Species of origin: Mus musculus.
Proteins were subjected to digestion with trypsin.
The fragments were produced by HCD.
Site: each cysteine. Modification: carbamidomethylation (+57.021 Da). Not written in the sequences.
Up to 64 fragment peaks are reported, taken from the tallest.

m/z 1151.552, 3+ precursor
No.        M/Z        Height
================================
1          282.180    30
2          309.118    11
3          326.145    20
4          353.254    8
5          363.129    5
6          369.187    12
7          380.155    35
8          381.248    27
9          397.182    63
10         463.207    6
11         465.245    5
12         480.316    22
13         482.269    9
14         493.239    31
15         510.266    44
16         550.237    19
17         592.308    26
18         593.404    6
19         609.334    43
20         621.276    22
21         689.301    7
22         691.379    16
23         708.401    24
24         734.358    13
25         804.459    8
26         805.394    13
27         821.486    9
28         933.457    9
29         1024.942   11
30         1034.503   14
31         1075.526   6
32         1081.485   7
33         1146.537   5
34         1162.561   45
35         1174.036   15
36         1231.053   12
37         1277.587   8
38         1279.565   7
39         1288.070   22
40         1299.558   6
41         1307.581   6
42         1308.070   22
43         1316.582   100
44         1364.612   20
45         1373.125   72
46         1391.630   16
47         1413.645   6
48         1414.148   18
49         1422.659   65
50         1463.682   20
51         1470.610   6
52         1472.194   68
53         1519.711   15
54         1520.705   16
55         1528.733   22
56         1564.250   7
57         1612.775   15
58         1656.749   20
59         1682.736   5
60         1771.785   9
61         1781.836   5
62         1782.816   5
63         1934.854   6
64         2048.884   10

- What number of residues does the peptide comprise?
  A total of 32 residues.

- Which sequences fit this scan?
  1) NNPAIVVIGNNGQINYDHQNDGATQALASCQR | 0.99

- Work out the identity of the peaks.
  282.180: int PAI
309.118: b(3)-NH3
326.145: b(3)
369.187: a(4)
380.155: b(4)-NH3
381.248: int PAIV
397.182: b(4)
463.207: y(3)
480.316: int PAIVV
482.269: a(5)
493.239: b(5)-NH3
510.266: b(5)
550.237: y(4)
592.308: b(6)-NH3
593.404: int PAIVVI
609.334: b(6)
621.276: y(5)
691.379: b(7)-NH3
708.401: b(7)
734.358: y(6)
804.459: b(8)-NH3
805.394: y(7)
821.486: b(8)
933.457: y(8)
1024.942: y(18)(2+)
1034.503: y(9)
1075.526: y(30)(3+)
1081.485: y(19)(2+)
1162.561: y(11)
1174.036: y(21)(2+)
1231.053: y(22)(2+)
1277.587: y(12)
1279.565: y(23)-NH3(2+)
1288.070: y(23)(2+)
1307.581: y(24)-H2O(2+)
1308.070: y(24)-NH3(2+)
1316.582: y(24)(2+)
1364.612: y(25)-NH3(2+)
1373.125: y(25)(2+)
1391.630: y(13)
1413.645: y(26)-H2O(2+)
1414.148: y(26)-NH3(2+)
1422.659: y(26)(2+)
1463.682: y(27)-NH3(2+)
1472.194: y(27)(2+)
1528.733: y(28)(2+)
1564.250: y(29)(2+)
1612.775: y(30)(2+)
1656.749: y(15)
1771.785: y(16)
2048.884: y(18)